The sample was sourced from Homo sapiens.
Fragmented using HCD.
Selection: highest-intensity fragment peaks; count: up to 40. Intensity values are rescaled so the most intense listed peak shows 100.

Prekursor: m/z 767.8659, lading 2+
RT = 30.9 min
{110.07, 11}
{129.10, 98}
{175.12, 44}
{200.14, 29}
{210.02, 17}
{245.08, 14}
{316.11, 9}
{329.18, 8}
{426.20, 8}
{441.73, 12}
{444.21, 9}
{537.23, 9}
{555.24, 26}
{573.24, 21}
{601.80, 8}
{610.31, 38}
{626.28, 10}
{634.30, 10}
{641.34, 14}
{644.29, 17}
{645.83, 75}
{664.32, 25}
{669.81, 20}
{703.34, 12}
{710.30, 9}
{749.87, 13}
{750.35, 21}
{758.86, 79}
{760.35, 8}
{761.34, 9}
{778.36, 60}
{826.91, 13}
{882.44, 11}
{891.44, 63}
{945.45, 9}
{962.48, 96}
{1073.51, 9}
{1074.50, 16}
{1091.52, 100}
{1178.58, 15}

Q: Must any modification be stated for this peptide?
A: Yes. On the peptide: carbamidomethylation on C10.

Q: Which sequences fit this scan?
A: EDAKEALNSC[Carbamidomethyl]NKR
Confidence in the match: very high, 99%
Runners-up: none

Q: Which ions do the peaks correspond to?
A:
* 175.12 = y1
* 200.14 = int. AK
* 245.08 = b2
* 316.11 = b3
* 329.18 = int. AKE
* 426.20 = b4-H2O
* 444.21 = b4
* 555.24 = b5-H2O
* 573.24 = b5
* 601.80 = y10-NH3²⁺
* 610.31 = y10²⁺
* 626.28 = b6-H2O
* 644.29 = b6
* 645.83 = y11²⁺
* 664.32 = y5
* 703.34 = y12²⁺
* 758.86 = prec-H2O²⁺
* 760.35 = y6-H2O
* 761.34 = y6-NH3
* 778.36 = y6
* 891.44 = y7
* 945.45 = y8-NH3
* 962.48 = y8
* 1073.51 = y9-H2O
* 1074.50 = y9-NH3
* 1091.52 = y9

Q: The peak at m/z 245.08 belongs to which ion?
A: Ion: b2. m/z: 245.08. Corresponds to the first 2 residues (ED), charge 1+.

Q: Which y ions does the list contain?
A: y1, y5, y6, y7, y8, y9, y10, y11 and y12.